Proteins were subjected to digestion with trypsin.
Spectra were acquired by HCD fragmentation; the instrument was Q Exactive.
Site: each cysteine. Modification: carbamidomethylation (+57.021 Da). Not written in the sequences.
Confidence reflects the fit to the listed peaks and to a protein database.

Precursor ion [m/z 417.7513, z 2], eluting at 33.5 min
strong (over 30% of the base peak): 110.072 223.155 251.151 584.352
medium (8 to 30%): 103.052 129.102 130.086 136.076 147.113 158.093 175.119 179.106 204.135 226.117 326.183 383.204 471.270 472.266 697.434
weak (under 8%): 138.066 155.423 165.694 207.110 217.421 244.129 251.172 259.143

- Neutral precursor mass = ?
  In daltons, 833.488, from (m/z − 1.00728) × 2.

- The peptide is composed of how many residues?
  8 residues.

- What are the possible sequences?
  HIIAGPAR
Probability correct: 99%

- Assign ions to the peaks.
  110.072  immonium H
158.093  y1-NH3
175.119  y1
223.155  a2
226.117  internal-AGP
251.151  b2
326.183  y3-NH3
383.204  y4-NH3
471.270  y5
584.352  y6
697.434  y7